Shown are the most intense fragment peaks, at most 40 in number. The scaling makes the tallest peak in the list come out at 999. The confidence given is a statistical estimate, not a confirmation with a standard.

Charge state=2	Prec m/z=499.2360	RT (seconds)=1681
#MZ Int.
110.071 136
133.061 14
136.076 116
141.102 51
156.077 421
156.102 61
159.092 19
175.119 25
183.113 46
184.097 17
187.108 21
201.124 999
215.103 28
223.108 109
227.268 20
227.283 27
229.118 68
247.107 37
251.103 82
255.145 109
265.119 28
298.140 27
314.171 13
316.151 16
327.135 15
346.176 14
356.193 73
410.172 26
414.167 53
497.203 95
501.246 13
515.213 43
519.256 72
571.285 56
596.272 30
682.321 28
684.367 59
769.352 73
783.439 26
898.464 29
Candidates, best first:
  DISYYTVH (99%)
PTMs: none
Molecular formula: C46H64N10O15
Measured neutral mass: 996.457 Da
Fragment annotation: {"156.077": "y1", "255.145": "y2", "356.193": "y3", "519.256": "y4", "682.321": "y5", "769.352": "y6", "229.118": "b2", "316.151": "b3", "501.246": "y4-H2O", "298.140": "b3-H2O", "201.124": "a2", "223.108": "internal SY-CO", "247.107": "internal YT-H2O", "251.103": "internal SY", "265.119": "internal YT", "327.135": "internal YY", "414.167": "internal SYY", "515.213": "internal SYYT", "110.071": "imm. H", "136.076": "imm. Y"}

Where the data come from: Enzymatic digestion was performed using trypsin. Fragmented by HCD.